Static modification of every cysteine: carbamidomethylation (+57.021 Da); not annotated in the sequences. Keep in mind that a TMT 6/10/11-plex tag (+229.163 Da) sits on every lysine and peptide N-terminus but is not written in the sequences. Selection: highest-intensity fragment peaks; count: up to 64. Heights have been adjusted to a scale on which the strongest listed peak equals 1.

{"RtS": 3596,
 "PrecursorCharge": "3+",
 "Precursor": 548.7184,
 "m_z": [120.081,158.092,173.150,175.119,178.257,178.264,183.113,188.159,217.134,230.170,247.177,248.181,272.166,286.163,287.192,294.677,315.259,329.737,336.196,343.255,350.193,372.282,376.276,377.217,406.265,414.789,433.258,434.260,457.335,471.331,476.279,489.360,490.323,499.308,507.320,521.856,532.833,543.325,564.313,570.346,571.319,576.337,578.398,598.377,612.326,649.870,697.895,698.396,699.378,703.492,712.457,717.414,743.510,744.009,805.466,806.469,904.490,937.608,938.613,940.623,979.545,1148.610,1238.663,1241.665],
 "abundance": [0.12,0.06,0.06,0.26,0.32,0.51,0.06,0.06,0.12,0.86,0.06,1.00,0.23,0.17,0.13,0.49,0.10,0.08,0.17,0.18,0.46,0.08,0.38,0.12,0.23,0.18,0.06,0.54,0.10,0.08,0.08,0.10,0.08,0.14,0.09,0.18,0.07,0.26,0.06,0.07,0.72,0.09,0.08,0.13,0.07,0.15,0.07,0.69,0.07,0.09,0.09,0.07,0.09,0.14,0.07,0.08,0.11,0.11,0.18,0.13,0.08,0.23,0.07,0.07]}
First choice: KALGITLIK (90%)
Calculated monoisotopic mass: 1643.1318 Da | Mass error: +1.0 ppm | Cleavages seen: 6 of 8 | Neutral mass: 1643.133 Da
What each peak is: y1 at 376.276; y2 at 489.360; y4 at 703.492; b2 2+ at 329.737; b4 2+ at 414.789; b5 2+ at 471.331; b6 2+ at 521.856; b7 2+ at 578.398; intact tag at 230.170

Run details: Sample source (organism): Cricetulus griseus. Sample conditions: tmt channels: CHO-K1-IgG cells, CHL-YN-IgG cells, lung tissue (triplicates); fraction: 23. For digestion, trypsin was used. Run on Orbitrap Fusion Lumos, fragmented with HCD.